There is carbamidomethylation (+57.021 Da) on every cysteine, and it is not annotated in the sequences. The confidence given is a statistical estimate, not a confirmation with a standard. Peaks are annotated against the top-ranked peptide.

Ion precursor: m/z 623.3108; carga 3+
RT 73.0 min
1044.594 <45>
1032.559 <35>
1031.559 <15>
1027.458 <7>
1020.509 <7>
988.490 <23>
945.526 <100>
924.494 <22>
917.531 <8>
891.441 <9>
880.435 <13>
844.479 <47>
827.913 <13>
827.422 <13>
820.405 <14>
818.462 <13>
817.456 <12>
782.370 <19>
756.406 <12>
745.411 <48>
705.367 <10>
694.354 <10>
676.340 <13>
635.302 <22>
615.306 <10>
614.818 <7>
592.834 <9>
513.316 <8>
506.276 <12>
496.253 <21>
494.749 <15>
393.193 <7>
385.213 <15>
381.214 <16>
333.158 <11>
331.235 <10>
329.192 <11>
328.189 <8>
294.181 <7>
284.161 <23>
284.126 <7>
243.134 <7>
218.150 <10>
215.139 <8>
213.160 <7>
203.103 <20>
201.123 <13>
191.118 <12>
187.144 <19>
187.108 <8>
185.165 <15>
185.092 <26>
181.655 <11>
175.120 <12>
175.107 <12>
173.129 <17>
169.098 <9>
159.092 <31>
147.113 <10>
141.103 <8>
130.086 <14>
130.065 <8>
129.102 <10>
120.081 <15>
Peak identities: 175.120 [y(1)], 393.193 [y(3)], 506.276 [y(4)], 705.367 [y(6)], 820.405 [y(7)], 891.441 [y(8)], 988.490 [y(9)], 494.749 [y(9)^2], 169.098 [b(2)], 496.253 [b(5)], 694.354 [b(7)], 880.435 [b(8)], 329.192 [y(3)-64], 513.316 [y(5)-64], 756.406 [y(7)-64], 924.494 [y(9)-64], 676.340 [b(7)-18], 141.103 [a(2)], 284.126 [int PAD], 159.092 [imm. W]
Assignment: PAAQQPTWPADQALAM[Oxidation]R
How sure: 0.99
Other contenders: none
Chemical formula: C81H126N24O25S
Theoretical neutral mass: 1866.9047 Da
Bonds covered: 10 of 16
Source protein: Phospho-2-dehydro-3-deoxyheptonate aldolase AroG (aroG, O53512)
Residues: 33-49
Species: Mycobacterium tuberculosis
Precursor neutral mass: 1866.911 Da

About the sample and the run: The sample material stems from Mycobacterium tuberculosis H37Rv. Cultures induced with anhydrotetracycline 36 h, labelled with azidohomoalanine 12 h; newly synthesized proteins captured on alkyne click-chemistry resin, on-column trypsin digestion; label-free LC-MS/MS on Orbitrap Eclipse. Protein digestion was performed with trypsin. The instrument was Orbitrap Eclipse.